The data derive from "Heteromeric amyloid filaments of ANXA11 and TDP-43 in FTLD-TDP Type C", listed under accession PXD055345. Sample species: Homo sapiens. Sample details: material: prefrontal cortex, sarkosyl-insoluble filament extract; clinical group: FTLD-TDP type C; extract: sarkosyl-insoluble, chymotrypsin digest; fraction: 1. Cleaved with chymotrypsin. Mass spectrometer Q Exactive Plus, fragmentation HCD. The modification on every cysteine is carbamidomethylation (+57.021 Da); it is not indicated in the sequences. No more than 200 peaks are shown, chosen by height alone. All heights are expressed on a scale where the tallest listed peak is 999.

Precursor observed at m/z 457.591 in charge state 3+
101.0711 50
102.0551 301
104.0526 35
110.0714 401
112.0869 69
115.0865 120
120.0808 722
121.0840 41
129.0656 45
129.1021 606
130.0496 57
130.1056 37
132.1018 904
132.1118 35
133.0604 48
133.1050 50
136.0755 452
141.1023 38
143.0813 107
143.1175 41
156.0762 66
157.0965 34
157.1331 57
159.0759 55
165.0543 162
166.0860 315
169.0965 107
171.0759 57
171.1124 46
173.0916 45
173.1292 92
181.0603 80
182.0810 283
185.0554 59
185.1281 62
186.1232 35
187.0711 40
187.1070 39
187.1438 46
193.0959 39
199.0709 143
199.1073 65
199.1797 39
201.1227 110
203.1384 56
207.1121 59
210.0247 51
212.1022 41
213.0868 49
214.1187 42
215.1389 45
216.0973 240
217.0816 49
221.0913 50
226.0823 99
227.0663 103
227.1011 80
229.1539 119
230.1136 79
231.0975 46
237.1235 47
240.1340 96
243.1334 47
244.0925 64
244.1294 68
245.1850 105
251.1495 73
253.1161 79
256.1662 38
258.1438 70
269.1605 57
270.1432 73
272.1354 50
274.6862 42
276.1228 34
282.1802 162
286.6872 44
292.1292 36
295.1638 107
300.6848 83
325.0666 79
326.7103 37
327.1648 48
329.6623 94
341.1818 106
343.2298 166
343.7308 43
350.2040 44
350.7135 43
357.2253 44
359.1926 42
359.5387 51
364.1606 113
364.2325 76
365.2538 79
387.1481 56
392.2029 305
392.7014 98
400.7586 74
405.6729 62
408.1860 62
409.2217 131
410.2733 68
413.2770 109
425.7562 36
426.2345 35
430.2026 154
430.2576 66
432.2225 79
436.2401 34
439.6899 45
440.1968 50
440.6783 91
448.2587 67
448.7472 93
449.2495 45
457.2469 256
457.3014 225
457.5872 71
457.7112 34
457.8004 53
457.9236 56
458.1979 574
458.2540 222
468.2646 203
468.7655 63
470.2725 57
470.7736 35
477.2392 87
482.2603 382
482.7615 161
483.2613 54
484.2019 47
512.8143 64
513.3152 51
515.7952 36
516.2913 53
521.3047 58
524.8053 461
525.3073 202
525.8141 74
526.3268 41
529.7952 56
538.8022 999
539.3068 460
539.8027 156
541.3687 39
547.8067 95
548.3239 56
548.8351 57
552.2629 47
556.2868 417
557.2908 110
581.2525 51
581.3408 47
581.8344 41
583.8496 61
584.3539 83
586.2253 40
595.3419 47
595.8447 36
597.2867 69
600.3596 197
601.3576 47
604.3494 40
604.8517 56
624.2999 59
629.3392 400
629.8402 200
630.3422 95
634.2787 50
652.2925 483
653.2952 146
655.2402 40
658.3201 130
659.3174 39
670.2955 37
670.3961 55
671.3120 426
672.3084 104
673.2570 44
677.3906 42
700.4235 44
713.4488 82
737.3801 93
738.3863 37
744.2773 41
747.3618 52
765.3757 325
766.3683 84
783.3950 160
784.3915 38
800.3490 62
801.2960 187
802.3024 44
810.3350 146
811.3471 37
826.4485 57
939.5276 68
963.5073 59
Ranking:
* IPRKAFPEHLY (confident, 99%)
Modified residues: none
Monoisotopic mass: 1369.7507 Da
Cleavages seen: 5 of 10
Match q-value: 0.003
Species: Homo sapiens
Observed mass: 1369.751 Da
Residues whose order the peaks leave open: P2-F6, P7-E8
Assignments: 182.0810 y1 | 295.1638 y2 | 432.2225 y3 | 658.3201 y5 | 329.6623 y5^2 | 629.3392 y10^2 | 713.4488 b6 | 357.2253 b6^2 | 470.2725 b8^2 | 538.8022 b9^2 | 595.3419 b10^2 | 274.6862 b5-H2O^2 | 529.7952 b9-H2O^2 | 457.5872 precursor^3 | 364.1606 internal-PEH | 600.3596 internal-PRKAF | 102.0551 immonium E | 110.0714 immonium H | 112.0869 immonium R-NH3 | 120.0808 immonium F | 136.0755 immonium Y | 121.0840 immonium F isotope | 457.9236 precursor^3 isotope | 470.7736 b8^2 isotope | 539.3068 b9^2 isotope | 595.8447 b10^2 isotope | 601.3576 internal-PRKAF isotope | 629.8402 y10^2 isotope | 630.3422 y10^2 2nd isotope | 659.3174 y5 isotope